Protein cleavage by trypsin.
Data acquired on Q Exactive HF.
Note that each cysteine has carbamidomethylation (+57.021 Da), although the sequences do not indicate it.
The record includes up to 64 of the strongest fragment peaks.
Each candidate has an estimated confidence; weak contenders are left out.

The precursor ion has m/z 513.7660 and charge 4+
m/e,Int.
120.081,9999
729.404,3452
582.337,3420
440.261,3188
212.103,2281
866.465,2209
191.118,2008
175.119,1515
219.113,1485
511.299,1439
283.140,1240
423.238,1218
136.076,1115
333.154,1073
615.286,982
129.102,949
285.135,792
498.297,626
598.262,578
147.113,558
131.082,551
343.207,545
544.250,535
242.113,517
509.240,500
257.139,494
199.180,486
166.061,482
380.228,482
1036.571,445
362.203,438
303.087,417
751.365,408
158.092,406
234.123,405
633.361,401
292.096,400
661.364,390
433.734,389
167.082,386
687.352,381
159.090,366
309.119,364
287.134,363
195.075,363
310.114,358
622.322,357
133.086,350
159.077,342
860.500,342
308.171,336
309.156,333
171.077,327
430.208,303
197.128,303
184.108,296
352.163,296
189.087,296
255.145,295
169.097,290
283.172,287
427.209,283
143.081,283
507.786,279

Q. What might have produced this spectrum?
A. FANPNAATSAAGIHFAAPPAR - firm

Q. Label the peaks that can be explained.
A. 175.119 = y_1+, 343.207 = y_3+, 440.261 = y_4+, 511.299 = y_5+, 582.337 = y_6+, 729.404 = y_7+, 866.465 = y_8+, 433.734 = y_8++, 1036.571 = y_10+, 219.113 = b_2+, 333.154 = b_3+, 430.208 = b_4+, 544.250 = b_5+, 615.286 = b_6+, 158.092 = y_1-NH3+, 423.238 = y_4-NH3+, 598.262 = b_6-NH3+, 191.118 = a_2+, 131.082 = internal-SA-CO, 143.081 = internal-AA, 159.077 = internal-SA, 169.097 = internal-AP, 171.077 = internal-TS-H2O, 184.108 = internal-NP-CO, 189.087 = internal-TS, 212.103 = internal-NP, 257.139 = internal-HF-CO, 283.140 = internal-ANP, 285.135 = internal-HF, 287.134 = internal-SAAG, 308.171 = internal-GIH, 427.209 = internal-HFAA, 120.081 = imm(F)